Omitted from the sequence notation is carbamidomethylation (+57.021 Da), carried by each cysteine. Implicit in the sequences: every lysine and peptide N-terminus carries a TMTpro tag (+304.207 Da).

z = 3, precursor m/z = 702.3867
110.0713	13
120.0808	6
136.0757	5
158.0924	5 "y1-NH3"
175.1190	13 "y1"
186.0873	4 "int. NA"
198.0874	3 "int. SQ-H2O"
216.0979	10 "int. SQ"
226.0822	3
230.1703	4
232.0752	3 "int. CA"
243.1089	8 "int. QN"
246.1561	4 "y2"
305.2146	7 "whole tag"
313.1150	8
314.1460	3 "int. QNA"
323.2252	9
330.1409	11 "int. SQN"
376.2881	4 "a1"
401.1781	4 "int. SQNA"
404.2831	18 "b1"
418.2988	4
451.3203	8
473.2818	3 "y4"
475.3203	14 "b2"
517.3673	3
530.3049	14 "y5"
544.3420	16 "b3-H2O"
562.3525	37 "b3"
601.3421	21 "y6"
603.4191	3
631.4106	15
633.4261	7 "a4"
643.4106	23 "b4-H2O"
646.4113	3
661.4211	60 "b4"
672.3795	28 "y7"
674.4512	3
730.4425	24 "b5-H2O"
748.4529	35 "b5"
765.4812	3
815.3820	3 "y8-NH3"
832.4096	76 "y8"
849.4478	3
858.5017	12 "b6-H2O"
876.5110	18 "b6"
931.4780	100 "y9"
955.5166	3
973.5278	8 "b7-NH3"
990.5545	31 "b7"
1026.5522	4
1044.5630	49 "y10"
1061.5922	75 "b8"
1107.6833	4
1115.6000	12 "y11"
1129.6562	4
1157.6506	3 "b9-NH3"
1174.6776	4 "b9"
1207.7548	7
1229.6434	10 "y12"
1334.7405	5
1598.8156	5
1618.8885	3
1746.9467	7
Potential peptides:
- VASVSQNAIVCAAGNIAR, probability 99%
PTMs: only the fixed ones | Chemical formula: C82[13C]7H154N26[15N]2O28S | Calculated mass: 2104.1384 Da | Share of listed intensity explained: 85% | Bond coverage: 16 of 17 | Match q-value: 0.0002 | Order taken from the database: N15-I16

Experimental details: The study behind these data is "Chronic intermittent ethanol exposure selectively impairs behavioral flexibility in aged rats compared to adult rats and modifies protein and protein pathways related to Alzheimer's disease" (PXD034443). The origin of the sample is Rattus norvegicus. Recorded for this sample: material: hippocampus; time: aged (70 weeks old at start); tmt mix: ethanol gavage and water gavage rats; fraction: 9. The protease used was trypsin. The peptides were measured on Q Exactive HF.